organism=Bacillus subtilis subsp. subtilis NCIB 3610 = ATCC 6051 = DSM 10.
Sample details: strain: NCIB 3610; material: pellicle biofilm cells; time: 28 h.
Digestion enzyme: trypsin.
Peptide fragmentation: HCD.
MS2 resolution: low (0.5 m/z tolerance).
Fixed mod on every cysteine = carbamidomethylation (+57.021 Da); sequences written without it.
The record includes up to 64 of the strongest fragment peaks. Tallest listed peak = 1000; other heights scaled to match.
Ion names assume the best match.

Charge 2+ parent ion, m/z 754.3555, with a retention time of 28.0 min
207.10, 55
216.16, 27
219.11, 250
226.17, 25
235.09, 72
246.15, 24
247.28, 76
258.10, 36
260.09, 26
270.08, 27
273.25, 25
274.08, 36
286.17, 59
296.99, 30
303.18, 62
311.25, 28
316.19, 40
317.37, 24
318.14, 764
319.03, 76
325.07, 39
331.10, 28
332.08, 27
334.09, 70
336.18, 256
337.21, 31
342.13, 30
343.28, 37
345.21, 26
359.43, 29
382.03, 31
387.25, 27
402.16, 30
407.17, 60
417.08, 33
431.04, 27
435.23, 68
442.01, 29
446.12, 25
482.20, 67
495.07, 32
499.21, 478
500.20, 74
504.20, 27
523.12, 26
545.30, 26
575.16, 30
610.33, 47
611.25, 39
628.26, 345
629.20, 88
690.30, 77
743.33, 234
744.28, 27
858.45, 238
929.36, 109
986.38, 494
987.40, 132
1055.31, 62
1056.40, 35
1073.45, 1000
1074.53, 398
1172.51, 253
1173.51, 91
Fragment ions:
mz,ion
1073.45,y10+
318.14,b3-H2O+
986.38,y9+
499.21,y4+
1074.53,y10+ isotope
628.26,y5+
336.18,b3+
1172.51,y11+
858.45,y7+
743.33,y6+
987.40,y9+ isotope
929.36,y8+
1173.51,y11+ isotope
629.20,y5+ isotope
500.20,y4+ isotope
435.23,b4+
482.20,y4-NH3+
303.18,y2+
407.17,a4+
286.17,y2-NH3+
610.33,y5-H2O+
417.08,b4-H2O+
402.16,y3+
504.20,b5-H2O+
744.28,y6+ isotope
Best candidate: TSFVSGADDEPVQR, 99%
Modifications: none | Monoisotopic mass: 1506.6951 Da | Precursor mass error: +0.9 ppm | Explained intensity: 77% | Bond coverage: 10 of 13 | Organism: Bacillus subtilis